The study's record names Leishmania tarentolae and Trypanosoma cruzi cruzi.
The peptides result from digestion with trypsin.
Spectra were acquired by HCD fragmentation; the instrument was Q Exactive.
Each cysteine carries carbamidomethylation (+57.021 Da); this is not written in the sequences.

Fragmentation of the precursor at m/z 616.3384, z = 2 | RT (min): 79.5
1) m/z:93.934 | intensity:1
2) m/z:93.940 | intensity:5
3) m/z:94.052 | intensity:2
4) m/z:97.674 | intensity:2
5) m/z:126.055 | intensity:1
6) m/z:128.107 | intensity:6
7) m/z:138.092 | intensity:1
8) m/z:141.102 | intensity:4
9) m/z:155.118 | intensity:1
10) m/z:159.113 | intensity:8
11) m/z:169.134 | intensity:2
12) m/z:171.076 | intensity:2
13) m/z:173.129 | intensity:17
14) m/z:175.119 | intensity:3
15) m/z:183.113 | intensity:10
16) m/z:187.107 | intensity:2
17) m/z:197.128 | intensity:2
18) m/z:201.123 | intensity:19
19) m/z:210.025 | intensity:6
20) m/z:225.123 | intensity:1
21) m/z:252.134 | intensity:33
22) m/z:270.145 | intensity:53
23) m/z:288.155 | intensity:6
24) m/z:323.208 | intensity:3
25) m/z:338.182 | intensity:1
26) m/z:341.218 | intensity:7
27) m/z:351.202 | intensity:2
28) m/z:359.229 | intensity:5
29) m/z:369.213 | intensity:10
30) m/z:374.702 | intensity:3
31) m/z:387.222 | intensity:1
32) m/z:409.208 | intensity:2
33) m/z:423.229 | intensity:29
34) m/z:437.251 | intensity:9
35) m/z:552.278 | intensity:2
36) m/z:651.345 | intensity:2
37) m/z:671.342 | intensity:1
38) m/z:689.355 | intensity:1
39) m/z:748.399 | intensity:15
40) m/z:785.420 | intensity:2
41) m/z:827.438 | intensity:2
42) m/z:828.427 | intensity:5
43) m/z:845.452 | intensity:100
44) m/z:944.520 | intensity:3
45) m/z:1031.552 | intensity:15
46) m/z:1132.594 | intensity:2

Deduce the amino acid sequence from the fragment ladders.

Precursor m/z 616.3384, charge 2+, neutral mass 1230.662 Da.

y ladder, starting at 19.018 for water plus a proton, read from the C-terminus:
y1 175.119: +156.101 = R
y2 338.182: +163.063 = Y
y3 437.251: +99.069 = V
y4 552.278: +115.027 = D
y5 651.345: +99.067 = V
y6 748.399: +97.054 = P
y7 845.452: +97.053 = P
y8 944.520: +99.068 = V
y9 1031.552: +87.032 = S
y10 1132.594: +101.042 = T
From: last y ion; to: whole peptide (MH+); difference: 99.08 = V

b ladder, read from the N-terminal end, beginning with a proton (1.007):
b2 201.123: +200.116 = a gap consistent with L/I + S, or T + V
b3 288.155: +87.032 = S
b4 387.222: +99.067 = V

Assigned peptide VTSVPPVDVYR, theoretical mass 1230.661 Da.

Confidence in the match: 0.99
Assignments:
| m/z | ion |
|---|---|
| 845.452 | y7 |
| 270.145 | b3-18 |
| 423.229 | y7^2 |
| 201.123 | b2 |
| 173.129 | a2 |
| 748.399 | y6 |
| 1031.552 | y9 |
| 369.213 | b4-18 |
| 183.113 | b2-18 |
| 437.251 | y3 |
| 159.113 | internal SV-28 |
| 288.155 | b3 |
| 359.229 | a4 |
| 828.427 | y7-17 |
| 175.119 | y1 |
| 374.702 | y6^2 |
| 944.520 | y8 |
| 409.208 | internal PPVD |
| 169.134 | internal VP-28 |
| 552.278 | y4 |
| 827.438 | y7-18 |
| 197.128 | internal VP |
| 651.345 | y5 |
| 187.107 | internal SV |
| 1132.594 | y10 |
| 387.222 | b4 |
| 338.182 | y2 |
| 671.342 | internal PPVDVY |